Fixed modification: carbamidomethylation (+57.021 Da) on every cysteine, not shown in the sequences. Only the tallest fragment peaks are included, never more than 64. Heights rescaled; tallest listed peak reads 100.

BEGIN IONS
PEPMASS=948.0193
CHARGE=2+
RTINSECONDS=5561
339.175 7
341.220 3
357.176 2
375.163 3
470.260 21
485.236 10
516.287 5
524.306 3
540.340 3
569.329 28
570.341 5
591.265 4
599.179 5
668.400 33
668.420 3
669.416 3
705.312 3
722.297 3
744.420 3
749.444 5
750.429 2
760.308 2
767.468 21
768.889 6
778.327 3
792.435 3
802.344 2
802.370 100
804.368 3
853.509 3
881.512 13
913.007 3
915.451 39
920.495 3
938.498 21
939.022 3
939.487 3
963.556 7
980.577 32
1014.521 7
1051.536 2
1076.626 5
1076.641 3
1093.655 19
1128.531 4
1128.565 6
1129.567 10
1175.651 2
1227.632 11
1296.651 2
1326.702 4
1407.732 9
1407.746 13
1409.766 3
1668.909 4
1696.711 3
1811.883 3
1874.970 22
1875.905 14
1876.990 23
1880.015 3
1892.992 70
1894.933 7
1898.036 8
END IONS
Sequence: NILEVVVNVIPNTEGER
Reliability: firm, 99%
PTMs: none; Chemical formula: C82H139N23O28; Calculated monoisotopic mass: 1894.0160 Da; Precursor error: +4.2 ppm; Explained intensity: 54%; Bond coverage: 9 of 16; Source protein: Tail fiber protein (A0A6M4B9N9); Location: 60-76; Observed mass: 1894.024 Da; Cleavage: one end was not made by the enzyme
Peak identities: 802.370 [y7] | 915.451 [y8] | 668.400 [b6] | 980.577 [b9] | 569.329 [b5] | 767.468 [b7] | 470.260 [b4] | 1093.655 [b10] | 1407.746 [y13-H2O] | 881.512 [b8] | 1227.632 [y11] | 963.556 [b9-NH3] | 1014.521 [y9] | 1128.565 [y10] | 1326.702 [y12] | 705.312 [y6] | 1076.641 [b10-NH3] | 853.509 [a8] | 341.220 [b3]

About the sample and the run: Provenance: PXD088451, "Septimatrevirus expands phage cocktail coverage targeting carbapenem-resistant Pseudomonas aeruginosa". Proteolysis was carried out with trypsin. MS instrument: timsTOF HT.